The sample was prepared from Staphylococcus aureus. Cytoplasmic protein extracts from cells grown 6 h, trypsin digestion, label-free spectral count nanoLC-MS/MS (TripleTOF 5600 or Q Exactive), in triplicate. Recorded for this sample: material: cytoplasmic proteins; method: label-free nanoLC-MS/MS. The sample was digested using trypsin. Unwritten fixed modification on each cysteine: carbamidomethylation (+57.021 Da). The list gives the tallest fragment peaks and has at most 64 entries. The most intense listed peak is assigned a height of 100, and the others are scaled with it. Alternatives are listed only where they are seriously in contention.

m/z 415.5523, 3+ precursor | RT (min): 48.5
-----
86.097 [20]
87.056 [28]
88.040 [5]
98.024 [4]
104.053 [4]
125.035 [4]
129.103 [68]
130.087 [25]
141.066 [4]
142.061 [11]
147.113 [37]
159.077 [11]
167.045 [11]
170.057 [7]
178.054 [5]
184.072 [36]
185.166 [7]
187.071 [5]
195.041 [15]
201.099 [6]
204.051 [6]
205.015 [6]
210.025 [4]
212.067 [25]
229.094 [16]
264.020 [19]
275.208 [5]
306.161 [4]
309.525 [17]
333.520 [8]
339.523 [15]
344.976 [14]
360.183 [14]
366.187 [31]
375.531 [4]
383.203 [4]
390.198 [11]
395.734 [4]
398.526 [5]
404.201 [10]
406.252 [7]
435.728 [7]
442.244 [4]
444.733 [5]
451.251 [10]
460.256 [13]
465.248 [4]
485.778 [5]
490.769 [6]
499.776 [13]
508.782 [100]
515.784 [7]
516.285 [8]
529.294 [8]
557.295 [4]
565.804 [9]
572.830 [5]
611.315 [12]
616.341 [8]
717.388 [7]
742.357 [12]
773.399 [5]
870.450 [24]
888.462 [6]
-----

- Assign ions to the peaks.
  87.06 a1+ | 104.05 imm M | 129.10 y1-H2O+ | 130.09 y1-NH3+ | 147.11 y1+ | 201.10 a2+ | 212.07 b2-NH3+ | 229.09 b2+ | 275.21 y2+ | 339.52 y8+++ | 383.20 int(PER) | 395.73 y6++ | 406.25 y3+ | 451.25 y7-H2O++ | 460.26 y7++ | 499.78 y8-H2O++ | 508.78 y8++ | 557.30 y9-NH3++ | 565.80 y9++ | 611.32 int(PERVE) | 742.36 int(PERVEM)

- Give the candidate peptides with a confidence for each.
  NNPERVEMKK [99%]